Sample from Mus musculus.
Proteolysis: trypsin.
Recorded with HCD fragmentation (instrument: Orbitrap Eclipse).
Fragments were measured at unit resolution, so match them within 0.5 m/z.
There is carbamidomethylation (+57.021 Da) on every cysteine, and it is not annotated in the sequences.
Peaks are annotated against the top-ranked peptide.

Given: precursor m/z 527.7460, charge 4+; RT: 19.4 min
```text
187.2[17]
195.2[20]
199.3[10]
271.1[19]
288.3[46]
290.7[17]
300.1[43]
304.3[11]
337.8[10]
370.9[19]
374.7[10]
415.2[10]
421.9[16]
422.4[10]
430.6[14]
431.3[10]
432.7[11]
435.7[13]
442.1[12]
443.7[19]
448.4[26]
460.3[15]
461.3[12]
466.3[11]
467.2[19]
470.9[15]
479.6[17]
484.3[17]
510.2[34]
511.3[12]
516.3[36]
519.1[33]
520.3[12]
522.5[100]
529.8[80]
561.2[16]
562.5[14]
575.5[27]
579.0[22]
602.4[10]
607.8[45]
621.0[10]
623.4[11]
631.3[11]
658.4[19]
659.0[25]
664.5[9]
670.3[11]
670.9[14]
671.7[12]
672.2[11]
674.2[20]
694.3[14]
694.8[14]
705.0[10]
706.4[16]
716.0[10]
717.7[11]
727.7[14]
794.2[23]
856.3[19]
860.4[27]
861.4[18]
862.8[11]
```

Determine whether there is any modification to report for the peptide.
No, none to report.

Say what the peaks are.
304.3: y2+ +ER, 716.0: y14++, 529.8: y16+++ +GV, 607.8: y18+++ +PH, 187.2: b2+ +VS, 288.3: b3+ +T, 522.5: b5+ +PH, 794.2: y16++ or b17-H2O++

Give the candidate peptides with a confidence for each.
VSTPHGVSAGSHGSVEDAEER, confident

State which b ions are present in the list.
b2, b3 and b5.

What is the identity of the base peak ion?
What appears at m/z 522.5 is b5+, namely the first 5 residues (VSTPH), charge 1+.